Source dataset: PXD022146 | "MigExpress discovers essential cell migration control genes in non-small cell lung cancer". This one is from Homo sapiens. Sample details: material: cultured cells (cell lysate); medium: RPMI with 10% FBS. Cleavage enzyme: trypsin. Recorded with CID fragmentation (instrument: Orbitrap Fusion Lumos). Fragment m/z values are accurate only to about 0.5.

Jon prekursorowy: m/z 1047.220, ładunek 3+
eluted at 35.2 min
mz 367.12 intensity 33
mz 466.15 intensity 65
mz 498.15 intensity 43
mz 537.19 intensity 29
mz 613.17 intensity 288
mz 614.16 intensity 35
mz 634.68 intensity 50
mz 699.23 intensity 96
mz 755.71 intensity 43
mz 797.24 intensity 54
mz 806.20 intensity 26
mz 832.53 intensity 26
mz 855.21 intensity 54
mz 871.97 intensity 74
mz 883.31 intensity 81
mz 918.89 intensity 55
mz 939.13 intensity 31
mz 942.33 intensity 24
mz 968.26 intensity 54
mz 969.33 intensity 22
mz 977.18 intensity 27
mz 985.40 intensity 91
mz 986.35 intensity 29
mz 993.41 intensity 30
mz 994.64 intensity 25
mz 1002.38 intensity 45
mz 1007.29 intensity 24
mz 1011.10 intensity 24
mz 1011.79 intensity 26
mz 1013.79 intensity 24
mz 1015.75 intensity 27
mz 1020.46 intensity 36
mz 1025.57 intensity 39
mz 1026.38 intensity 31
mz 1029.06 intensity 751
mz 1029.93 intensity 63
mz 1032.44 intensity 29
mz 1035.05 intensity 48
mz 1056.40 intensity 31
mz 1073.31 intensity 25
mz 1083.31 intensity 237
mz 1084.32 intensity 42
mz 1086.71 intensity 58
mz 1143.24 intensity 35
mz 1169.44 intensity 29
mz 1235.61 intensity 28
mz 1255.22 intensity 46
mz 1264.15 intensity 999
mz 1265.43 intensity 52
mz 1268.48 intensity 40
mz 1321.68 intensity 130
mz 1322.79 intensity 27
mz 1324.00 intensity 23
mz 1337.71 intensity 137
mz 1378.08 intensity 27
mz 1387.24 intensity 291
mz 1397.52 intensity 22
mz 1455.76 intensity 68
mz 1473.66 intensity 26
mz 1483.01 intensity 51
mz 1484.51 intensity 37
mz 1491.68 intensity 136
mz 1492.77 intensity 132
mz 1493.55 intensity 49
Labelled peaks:
  466.15 y4
  1002.38 y8
  537.19 y9^2
  871.97 y16^2
  1029.06 y19^2
  1235.61 y23^2
  1264.15 y24^2
  1321.68 y25^2
  1387.24 y26^2
  367.12 b1
  498.15 b2
  613.17 b3
  855.21 b6
  1083.31 b8
  1268.48 b10
  1397.52 b11
  1337.71 b23^2
  1483.01 b26^2
  985.40 y8-NH3
  1056.40 y9-NH3
  883.31 b15-H2O^2
  699.23 b11^2 or a5
  614.16 b3 iso1
  986.35 y8-NH3 iso1
  1084.32 b8 iso1
Leading candidate: [TMT6plex]-HMDGGQIDGQEITATAVLAPWPRPPPR [confident, 99%]
Modifications: a TMT 6/10/11-plex tag on the N-terminus; Cleavages seen: 12 of 26; Species: Homo sapiens; Precursor neutral mass: 3138.638 Da; Stretches of unproven order: G5-Q6, I7-D8, G9-Q10, I12-L18, P20-R23